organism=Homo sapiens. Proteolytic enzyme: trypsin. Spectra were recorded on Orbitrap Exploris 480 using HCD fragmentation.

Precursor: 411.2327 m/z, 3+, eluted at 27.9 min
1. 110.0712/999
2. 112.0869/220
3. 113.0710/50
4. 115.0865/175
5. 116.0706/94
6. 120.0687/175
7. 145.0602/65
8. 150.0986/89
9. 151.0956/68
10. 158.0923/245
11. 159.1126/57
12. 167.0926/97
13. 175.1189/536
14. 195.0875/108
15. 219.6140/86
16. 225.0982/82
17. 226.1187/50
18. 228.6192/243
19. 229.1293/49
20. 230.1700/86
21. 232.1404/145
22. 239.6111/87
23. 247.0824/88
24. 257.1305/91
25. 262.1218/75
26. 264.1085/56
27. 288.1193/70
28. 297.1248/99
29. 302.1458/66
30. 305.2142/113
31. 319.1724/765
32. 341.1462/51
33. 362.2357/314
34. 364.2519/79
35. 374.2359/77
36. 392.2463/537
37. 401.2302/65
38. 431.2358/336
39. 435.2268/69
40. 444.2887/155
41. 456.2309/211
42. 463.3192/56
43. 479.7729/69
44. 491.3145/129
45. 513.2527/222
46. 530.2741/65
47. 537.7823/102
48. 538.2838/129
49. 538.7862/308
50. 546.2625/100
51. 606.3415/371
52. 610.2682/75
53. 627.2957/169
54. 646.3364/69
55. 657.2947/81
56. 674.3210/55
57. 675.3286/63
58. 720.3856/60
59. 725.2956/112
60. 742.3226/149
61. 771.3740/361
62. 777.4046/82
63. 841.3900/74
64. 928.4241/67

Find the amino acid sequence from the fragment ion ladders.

Precursor m/z 411.2327, charge 3+, neutral mass 1230.676 Da.

Reading the y ions from the C-terminus, with water plus a proton (19.018) as the start:
y1 175.1189: +156.1011 = R
y(n) 431.2358: +256.1169 = maybe Q + Q
y(n) 546.2625: +115.0267 = D
y(n) 674.3210: +128.0585 = Q
y(n) 771.3740: +97.0530 = P
Difference between MH+ and the last y ion: 460.31 = R with the terminal +304.21

These singly charged ions give only part of the sequence: [TMTpro]-RPQD[256.1169 Da]R.

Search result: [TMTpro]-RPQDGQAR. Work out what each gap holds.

GQA weighs 256.117, for the gap of 256.1169.
Its calculated mass is 1230.675 Da, and the precursor gives 1230.676.

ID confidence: 99%
Peak identities: 175.1189 y1 | 771.3740 y7 | 431.2358 y4 | 158.0923 y1-NH3 | 112.0869 imm. R-NH3 | 305.2142 cleaved tag | 546.2625 y5 | 657.2947 y6-NH3 | 401.2302 b4++ | 674.3210 y6 | 229.1293 y2-NH3
Probable second peptide in the scan: [TMTpro]-SVDNGHSGR, charge 3, m/z 411.55; its peaks: 232.1404 y2 | 319.1724 y3 | 456.2309 y4 | 491.3145 b2 | 513.2527 y5 | 606.3415 b3 | 627.2957 y6 | 720.3856 b4 | 742.3226 y7 | 777.4046 b5 | 841.3900 y8